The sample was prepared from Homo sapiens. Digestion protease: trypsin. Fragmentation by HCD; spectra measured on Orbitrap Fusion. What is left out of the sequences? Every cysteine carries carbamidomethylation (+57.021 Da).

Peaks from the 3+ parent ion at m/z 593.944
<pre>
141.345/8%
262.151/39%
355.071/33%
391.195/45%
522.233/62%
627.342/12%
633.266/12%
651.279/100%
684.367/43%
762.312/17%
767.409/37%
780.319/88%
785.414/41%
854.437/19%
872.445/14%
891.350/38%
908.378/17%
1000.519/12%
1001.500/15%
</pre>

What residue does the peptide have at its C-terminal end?
Arginine (R)

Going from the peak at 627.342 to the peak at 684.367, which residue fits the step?
Gap of 57.025 observed, consistent with residue mass 57.021 for glycine (G).

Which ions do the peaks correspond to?
y(2) 262.151 | y(3) 391.195 | y(4) 522.233 | b(5) 627.342 | y(5)-H2O 633.266 | y(5) 651.279 | b(6) 684.367 | y(6)-H2O 762.312 | b(7)-H2O 767.409 | y(6) 780.319 | b(7) 785.414 | b(8)-H2O 854.437 | b(8) 872.445 | y(7)-NH3 891.350 | y(7) 908.378

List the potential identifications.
{"LLRDEGTSQEEMESR": 0.99}

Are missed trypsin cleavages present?
No cut occurred after R3, so the count is 1.

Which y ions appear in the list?
y2, y3, y4, y5, y6 and y7.